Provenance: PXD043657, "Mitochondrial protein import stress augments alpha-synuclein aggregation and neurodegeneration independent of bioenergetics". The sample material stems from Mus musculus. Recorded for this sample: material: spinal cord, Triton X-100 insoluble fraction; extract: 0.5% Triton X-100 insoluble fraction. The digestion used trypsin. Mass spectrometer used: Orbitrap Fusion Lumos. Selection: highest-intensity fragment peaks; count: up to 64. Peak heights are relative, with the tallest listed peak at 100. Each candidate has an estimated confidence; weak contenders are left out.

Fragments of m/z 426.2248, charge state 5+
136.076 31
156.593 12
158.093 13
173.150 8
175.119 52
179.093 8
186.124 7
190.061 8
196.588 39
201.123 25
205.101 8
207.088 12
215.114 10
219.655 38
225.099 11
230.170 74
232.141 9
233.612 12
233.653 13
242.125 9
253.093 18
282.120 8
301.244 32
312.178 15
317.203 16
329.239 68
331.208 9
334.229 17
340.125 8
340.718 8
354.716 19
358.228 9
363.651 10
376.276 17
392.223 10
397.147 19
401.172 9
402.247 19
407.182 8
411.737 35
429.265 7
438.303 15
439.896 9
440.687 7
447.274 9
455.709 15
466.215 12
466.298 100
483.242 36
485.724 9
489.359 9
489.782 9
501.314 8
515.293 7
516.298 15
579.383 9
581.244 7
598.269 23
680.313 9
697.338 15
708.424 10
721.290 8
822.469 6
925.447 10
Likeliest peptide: (tmt)-VHLENVGSHDIVDGNHR
Confidence: very high
PTMs: a TMT 6/10/11-plex tag on the N-terminus
Formula: C87[13C]4H144N29[15N]O29
Calculated monoisotopic mass: 2126.0820 Da
Bond coverage: 13 of 16
Labelled peaks:
466.298 → b2
230.170 → whole tag
329.239 → b1
175.119 → y1
483.242 → y4
411.737 → b5++
301.244 → a1
598.269 → y5
354.716 → b4++
397.147 → int GSHD
253.093 → int HD
438.303 → a2
697.338 → y6
312.178 → y2
158.093 → y1-NH3
233.653 → b2++
156.593 → y2++
207.088 → int SH-H2O
233.612 → y4-NH3++
466.215 → y4-NH3
225.099 → int SH
925.447 → y8
708.424 → b4
242.125 → y4++
680.313 → y6-NH3
489.782 → b7++
439.896 → b10+++
579.383 → b3
340.125 → int SHD
282.120 → int GSH
205.101 → y3-NH3++
581.244 → y5-NH3
822.469 → b5